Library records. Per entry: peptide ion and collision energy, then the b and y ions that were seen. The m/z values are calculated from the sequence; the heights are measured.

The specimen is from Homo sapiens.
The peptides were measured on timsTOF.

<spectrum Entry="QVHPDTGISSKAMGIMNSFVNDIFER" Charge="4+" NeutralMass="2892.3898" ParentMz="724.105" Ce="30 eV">
<MZ>365.193 397.196 451.230 511.749 520.264 563.780 564.314 577.273 620.801 676.835 678.321 679.341 686.322 705.346 735.342 761.888 793.384 827.408 848.426 884.429 892.452 927.945 1001.480 1023.493 1051.014 1240.596</MZ>
<height>62 48 40 81 44 100 59 91 85 68 33 33 63 21 33 64 51 29 64 51 52 56 38 21 23 23</height>
<annotation>"b3" "y6++" "y3" "b10++" "y8++" "y9++" "y4" "b5" "y10++" "b13++" "b6" "y5" "y11++" "b14++" "b7" "b15++" "y6" "b16++" "b8" "b17++" "y7" "b18++" "b19++" "y18++" "b20++" "y10"</annotation>
</spectrum>

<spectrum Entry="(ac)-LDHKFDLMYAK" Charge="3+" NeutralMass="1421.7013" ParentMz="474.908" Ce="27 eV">
<MZ>271.129 381.213 399.693 408.188 508.268 512.254 521.755 536.283 576.797 625.338 634.311 683.351 740.365 798.378 887.433 911.462 1015.528 1205.566</MZ>
<height>35 100 41 38 49 37 65 41 48 33 77 25 69 53 36 33 20 27</height>
<annotation>"b2" "y3" "b6++" "b3" "y8++" "y4" "b8++" "b4" "y9++" "y5" "y10++" "b5" "y6" "b6" "y7" "b7" "y8" "b9"</annotation>
</spectrum>

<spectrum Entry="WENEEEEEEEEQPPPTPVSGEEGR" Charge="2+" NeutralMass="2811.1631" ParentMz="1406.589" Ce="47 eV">
<MZ>634.279 830.400 946.342 1222.606 1590.571 1687.624</MZ>
<height>65 100 49 44 29 22</height>
<annotation>"y6" "y8" "b7" "y12" "b12" "b13"</annotation>
</spectrum>

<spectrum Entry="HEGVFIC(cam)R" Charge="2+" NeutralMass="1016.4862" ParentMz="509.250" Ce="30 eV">
<MZ>267.109 324.130 335.150 423.199 448.234 570.267 595.302 683.351 694.370 751.392 880.435</MZ>
<height>46 39 26 10 15 19 18 15 17 61 100</height>
<annotation>"b2" "b3" "y2" "b4" "y3" "b5" "y4" "b6" "y5" "y6" "y7"</annotation>
</spectrum>

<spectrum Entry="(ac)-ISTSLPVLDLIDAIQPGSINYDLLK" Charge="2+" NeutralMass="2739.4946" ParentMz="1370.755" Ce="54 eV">
<MZ>344.182 431.214 488.308 544.298 641.350 651.371 740.419 765.414 853.503 878.498 965.530 968.530 1022.552 1081.614 1119.604 1194.698 1247.663 1309.725 1360.747 1380.762 1431.784 1493.846 1546.811 1621.905 1659.895</MZ>
<height>44 20 14 30 28 33 22 28 41 20 60 36 15 34 100 13 22 17 9 13 19 12 15 25 16</height>
<annotation>"b3" "b4" "y4" "b5" "b6" "y5" "b7" "y6" "b8" "y7" "y8" "b9" "y9" "b10" "y10" "b11" "y11" "b12" "y12" "b13" "y13" "b14" "y14" "b15" "y15"</annotation>
</spectrum>

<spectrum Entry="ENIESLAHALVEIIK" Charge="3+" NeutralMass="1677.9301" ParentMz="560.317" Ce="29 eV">
<MZ>373.281 461.790 486.219 497.308 502.324 553.850 597.366 601.392 661.888 714.476 718.430 785.513 993.609</MZ>
<height>27 39 37 33 21 55 52 26 100 31 45 31 12</height>
<annotation>"y3" "y8++" "b4" "y9++" "y4" "y10++" "y11++" "y5" "y12++" "y6" "y13++" "y7" "y9"</annotation>
</spectrum>

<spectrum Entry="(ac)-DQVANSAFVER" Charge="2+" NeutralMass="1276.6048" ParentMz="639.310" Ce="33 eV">
<MZ>286.103 385.172 403.230 456.209 550.298 570.252 621.336 657.284 708.367 822.410 875.389 893.448 992.516</MZ>
<height>100 41 51 27 11 26 40 20 15 36 16 94 46</height>
<annotation>"b2" "b3" "y3" "b4" "y4" "b5" "y5" "b6" "y6" "y7" "b8" "y8" "y9"</annotation>
</spectrum>

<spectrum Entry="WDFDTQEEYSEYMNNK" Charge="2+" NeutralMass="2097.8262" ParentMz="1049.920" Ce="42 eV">
<MZ>302.114 375.199 449.182 506.239 564.209 665.257 669.302 793.315 798.345 885.377 922.358 1048.440 1051.400 1177.483 1214.464 1306.526 1430.538 1434.584 1535.632 1593.602</MZ>
<height>38 53 47 68 100 38 54 23 54 40 25 52 49 72 49 30 36 31 18 35</height>
<annotation>"b2" "y3" "b3" "y4" "b4" "b5" "y5" "b6" "y6" "y7" "b7" "y8" "b8" "y9" "b9" "y10" "b11" "y11" "y12" "b12"</annotation>
</spectrum>

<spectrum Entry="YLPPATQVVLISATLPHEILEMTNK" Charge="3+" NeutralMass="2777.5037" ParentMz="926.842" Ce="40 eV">
<MZ>277.155 374.207 606.308 662.850 955.027 1154.633 1203.159 1211.609 1251.685</MZ>
<height>68 85 100 38 65 79 98 32 38</height>
<annotation>"b2" "b3" "y10++" "y11++" "y17++" "y21++" "y22++" "y10" "y23++"</annotation>
</spectrum>

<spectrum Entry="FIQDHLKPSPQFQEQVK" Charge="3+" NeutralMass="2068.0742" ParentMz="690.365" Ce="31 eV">
<MZ>502.264 594.306 631.341 641.304 646.343 658.354 714.896 719.878 754.388 778.409 904.968 906.468 961.510 1003.521 1066.568 1090.553 1187.605</MZ>
<height>77 51 53 79 24 57 84 97 53 37 100 23 53 97 25 34 19</height>
<annotation>"y8++" "y10++" "y5" "b5" "b11++" "y11++" "y12++" "b12++" "b6" "y6" "y15++" "y7" "y16++" "y8" "b9" "y9" "y10"</annotation>
</spectrum>

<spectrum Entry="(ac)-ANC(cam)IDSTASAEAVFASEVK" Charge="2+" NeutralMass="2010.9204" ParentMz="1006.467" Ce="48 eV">
<MZ>388.129 462.256 533.293 616.240 680.361 703.272 850.467 979.509 1137.579 1208.616 1309.663 1396.695 1511.722 1624.807</MZ>
<height>100 64 57 54 45 17 29 41 27 38 43 27 28 50</height>
<annotation>"b3" "y4" "y5" "b5" "y6" "b6" "y8" "y9" "y11" "y12" "y13" "y14" "y15" "y16"</annotation>
</spectrum>